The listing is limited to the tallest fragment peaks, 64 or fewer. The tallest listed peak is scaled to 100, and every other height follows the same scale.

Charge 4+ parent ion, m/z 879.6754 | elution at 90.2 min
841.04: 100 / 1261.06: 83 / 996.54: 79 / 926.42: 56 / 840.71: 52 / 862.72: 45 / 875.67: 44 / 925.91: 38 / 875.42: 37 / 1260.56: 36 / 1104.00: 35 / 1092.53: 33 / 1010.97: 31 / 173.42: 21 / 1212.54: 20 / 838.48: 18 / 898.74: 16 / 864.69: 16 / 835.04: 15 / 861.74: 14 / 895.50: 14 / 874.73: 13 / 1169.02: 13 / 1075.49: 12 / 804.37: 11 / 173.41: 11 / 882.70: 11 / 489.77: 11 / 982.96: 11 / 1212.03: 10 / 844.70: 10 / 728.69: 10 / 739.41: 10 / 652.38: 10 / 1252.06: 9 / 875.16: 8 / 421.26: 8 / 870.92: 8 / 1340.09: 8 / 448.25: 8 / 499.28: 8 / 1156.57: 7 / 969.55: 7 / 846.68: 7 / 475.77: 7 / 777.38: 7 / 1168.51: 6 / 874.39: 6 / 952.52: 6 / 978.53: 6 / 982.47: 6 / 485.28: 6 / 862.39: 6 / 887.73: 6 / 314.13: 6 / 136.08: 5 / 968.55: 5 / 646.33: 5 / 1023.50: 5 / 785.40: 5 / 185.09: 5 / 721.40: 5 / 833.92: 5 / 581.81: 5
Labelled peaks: y(3) (421.26); y(9) (1156.57); y(13)^2 (804.37); y(16)^2 (925.91); y(17)^2 (982.47); y(18)^2 (1010.97); y(19)^2 (1075.49); y(20)^2 (1104.00); y(21)^2 (1168.51); y(22)^2 (1212.03); y(23)^2 (1260.56); y(23)^3 (840.71); y(24)^3 (874.39); y(26)^3 (926.42); b(6) (652.38); b(7) (739.41); b(8) (838.48); b(9) (895.50); b(9)^2 (448.25); b(10) (996.54); b(7)-H2O (721.40); b(10)-H2O (978.53); b(10)-H2O^2 (489.77); b(12)-H2O^2 (581.81); b(13)-H2O^2 (646.33); a(10) (968.55); parent-H2O^4 (875.16); parent-NH3^4 (875.42); int(PS) (185.09); int(PSE) (314.13); y(23)^3 M+1 (841.04); y(24)^3 M+1 (874.73); parent-NH3^4 M+1 (875.67); y(17)^2 M+1 (982.96); y(21)^2 M+1 (1169.02); y(22)^2 M+1 (1212.54); y(23)^2 M+1 (1261.06)
Likeliest peptide: GIREPVSVGTPSEGEGLGADGQEHKEDTFDVFR
Match probability: 90%
Modified residues: none; Formula: C150H231N43O55; Calculated monoisotopic mass: 3514.6601 Da; Share of listed intensity explained: 73%; Backbone bonds with an ion: 15 of 32; Taxon: Homo sapiens

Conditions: The sample was prepared from Homo sapiens. Protease used: trypsin. Peptides were fragmented with HCD and the spectra were recorded on Orbitrap Fusion.